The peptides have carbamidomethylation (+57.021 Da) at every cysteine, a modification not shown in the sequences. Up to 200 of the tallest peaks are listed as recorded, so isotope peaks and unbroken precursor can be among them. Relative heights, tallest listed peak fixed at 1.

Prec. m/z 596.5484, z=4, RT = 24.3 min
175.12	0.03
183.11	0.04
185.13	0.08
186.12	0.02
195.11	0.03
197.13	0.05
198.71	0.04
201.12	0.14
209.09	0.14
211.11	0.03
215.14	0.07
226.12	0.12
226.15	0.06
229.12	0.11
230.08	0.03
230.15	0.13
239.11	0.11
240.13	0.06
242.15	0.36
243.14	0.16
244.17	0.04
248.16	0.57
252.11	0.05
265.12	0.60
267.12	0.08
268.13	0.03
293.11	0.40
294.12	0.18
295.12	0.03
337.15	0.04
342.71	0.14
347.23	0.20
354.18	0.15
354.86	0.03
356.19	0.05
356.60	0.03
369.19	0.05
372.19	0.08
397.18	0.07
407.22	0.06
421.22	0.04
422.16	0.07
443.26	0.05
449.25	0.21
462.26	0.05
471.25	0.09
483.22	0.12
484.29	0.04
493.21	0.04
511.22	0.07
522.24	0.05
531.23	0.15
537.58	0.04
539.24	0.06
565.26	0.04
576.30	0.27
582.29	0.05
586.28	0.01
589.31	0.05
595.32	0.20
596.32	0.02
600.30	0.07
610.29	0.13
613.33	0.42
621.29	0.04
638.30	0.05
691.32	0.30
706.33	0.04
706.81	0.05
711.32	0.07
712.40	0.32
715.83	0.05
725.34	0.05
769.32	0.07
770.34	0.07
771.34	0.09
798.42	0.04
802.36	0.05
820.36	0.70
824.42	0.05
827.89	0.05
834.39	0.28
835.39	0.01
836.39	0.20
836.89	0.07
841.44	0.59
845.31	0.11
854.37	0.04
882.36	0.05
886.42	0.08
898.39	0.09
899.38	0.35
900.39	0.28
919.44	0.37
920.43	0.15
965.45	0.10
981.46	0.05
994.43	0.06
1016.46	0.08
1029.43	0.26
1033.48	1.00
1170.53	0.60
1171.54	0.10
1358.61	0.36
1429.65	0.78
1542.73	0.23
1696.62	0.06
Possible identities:
1. LQNKEVELASTHNVEDNDVTK [99%]
Mods: none | Chemical formula: C99H163N29O39 | Calculated monoisotopic mass: 2382.1663 Da | Error: -0.8 ppm | Explained intensity: 60% | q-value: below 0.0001 | From protein: Tetratricopeptide SHNi-TPR domain-containing protein (SMACR_07816, A0A8S8ZRA2) | Species: Sordaria macrospora | Observed mass: 2382.164 Da | Order not shown by the fragments: L1-Q2, S10-T11, T20-K21
Peak labels:
- y9, 1033.48
- y13, 1429.65
- y7, 820.36
- y10, 1170.53
- b7, 841.44
- y2, 248.16
- b5, 613.33
- y8, 919.44
- y12, 1358.61
- b2, 242.15
- b6, 712.40
- y6, 691.32
- y5, 576.30
- y14, 1542.73
- y3, 347.23
- y15²⁺, 836.39
- internal NK, 243.14
- internal NKE-H2O, 354.18
- internal VT, 201.12
- y2-H2O, 230.15
- internal TH, 239.11
- internal EV, 229.12
- y10 M+1, 1171.54
- internal NKEV, 471.25
- internal NKE, 372.19
- internal LA, 185.13
- y9-NH3, 1016.46
- y15²⁺ M+1, 836.89
- internal ASTH, 397.18
- y4, 462.26
- b7-NH3, 824.42
- y13-NH3²⁺, 706.81
- y15-NH3²⁺, 827.89
- b3, 356.19
- y7-H2O, 802.36
- internal HN, 252.11
- b4, 484.29
- internal VT-H2O, 183.11
- y13-H2O²⁺, 706.33
- b7²⁺, 421.22
- internal DN, 230.08
- internal EV-H2O, 211.11

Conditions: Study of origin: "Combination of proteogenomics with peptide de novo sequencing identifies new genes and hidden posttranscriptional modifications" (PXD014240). Source organism: Sordaria macrospora. Proteins were cut into peptides with trypsin.